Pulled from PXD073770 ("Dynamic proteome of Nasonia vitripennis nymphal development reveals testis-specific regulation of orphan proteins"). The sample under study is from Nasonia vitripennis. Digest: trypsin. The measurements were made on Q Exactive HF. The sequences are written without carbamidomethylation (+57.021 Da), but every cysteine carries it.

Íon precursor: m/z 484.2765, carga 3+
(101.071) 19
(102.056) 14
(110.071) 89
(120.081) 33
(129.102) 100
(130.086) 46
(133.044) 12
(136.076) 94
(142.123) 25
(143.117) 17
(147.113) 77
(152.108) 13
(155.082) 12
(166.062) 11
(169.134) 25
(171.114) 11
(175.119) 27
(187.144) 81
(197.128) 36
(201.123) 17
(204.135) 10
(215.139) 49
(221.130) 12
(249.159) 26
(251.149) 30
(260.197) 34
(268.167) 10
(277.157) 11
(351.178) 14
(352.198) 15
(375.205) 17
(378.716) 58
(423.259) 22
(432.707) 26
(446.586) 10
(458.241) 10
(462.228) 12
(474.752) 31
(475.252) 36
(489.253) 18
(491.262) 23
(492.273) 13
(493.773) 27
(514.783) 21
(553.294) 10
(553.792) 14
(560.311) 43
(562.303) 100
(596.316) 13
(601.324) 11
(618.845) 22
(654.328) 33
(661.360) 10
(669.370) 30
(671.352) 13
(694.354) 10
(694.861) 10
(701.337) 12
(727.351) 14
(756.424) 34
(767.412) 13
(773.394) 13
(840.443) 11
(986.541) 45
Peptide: LTLHGLQQHYLK
Confidence: 0.50
Other possibilities: LTLHGLQQHYIK (prob. 0.50)
Mass alone cannot separate the I and L versions.
Neutral mass: 1449.808 Da
Assigned peaks for the first candidate: 147.113 [y(1)+]; 260.197 [y(2)+]; 423.259 [y(3)+]; 986.541 [y(8)+]; 493.773 [y(8)++]; 562.303 [y(9)++]; 375.205 [y(9)+++]; 618.845 [y(10)++]; 669.370 [y(11)++]; 215.139 [b(2)+]; 514.783 [b(9)++]; 596.316 [b(10)++]; 129.102 [y(1)-H2O+]; 130.086 [y(1)-NH3+]; 671.352 [y(5)-NH3+]; 553.792 [y(9)-NH3++]; 197.128 [b(2)-H2O+]; 187.144 [a(2)+]; 143.117 [internal GL-CO]; 171.114 [internal GL]; 249.159 [internal YL-CO]; 251.149 [internal LH]; 277.157 [internal YL]; 352.198 [internal TLH]; 101.071 [immonium Q]; 110.071 [immonium H]; 136.076 [immonium Y]